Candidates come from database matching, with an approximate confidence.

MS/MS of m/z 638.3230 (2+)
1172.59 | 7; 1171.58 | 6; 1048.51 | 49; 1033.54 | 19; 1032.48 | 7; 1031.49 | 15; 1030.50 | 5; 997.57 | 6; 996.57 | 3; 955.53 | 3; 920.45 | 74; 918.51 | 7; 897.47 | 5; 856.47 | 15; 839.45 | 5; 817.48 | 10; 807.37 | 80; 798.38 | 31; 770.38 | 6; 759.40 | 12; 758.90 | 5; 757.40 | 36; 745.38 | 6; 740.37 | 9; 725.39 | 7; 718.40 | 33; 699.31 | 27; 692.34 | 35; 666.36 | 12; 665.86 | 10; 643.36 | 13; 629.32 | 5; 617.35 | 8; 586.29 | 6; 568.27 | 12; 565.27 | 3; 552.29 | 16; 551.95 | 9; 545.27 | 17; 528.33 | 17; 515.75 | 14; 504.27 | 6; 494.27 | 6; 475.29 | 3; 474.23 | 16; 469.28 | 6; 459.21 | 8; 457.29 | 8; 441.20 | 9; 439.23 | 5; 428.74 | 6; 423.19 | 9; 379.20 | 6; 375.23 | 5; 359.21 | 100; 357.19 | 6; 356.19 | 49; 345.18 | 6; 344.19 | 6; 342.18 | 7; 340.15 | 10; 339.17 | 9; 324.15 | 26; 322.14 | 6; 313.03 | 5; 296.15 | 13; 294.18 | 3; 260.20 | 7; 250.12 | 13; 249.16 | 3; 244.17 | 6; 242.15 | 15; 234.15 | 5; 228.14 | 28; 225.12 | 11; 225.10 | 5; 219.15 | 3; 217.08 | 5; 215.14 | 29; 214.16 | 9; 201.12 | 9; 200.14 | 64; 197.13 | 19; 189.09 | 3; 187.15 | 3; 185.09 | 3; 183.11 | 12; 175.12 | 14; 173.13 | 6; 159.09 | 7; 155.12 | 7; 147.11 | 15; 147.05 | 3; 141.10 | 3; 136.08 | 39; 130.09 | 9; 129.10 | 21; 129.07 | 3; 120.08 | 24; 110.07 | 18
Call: NLQIDFADPSR
Probability correct: 99%
Modifications: none | Elemental formula: C55H86N16O19 | Theoretical neutral mass: 1274.6255 Da | Precursor mass error: +4.6 ppm | Protein match: Guanine nucleotide-binding protein G(i) subunit alpha-2 (GNAI2, P04899) | Species: Homo sapiens
Peak assignments:
120.08: imm(F)
175.12: y1
185.09: internal PS
200.14: a2
214.16: internal LQ-28
228.14: b2
242.15: internal LQ
339.17: b3-17
342.18: y3-17
356.19: b3
359.21: y3
469.28: b4
474.23: y4
515.75: y9-18^2
545.27: y5
629.32: p-18^2
692.34: y6
807.37: y7
920.45: y8
1030.50: y9-18
1031.49: y9-17
1048.51: y9

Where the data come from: Taxon: Homo sapiens. The peptide ions were fragmented by HCD.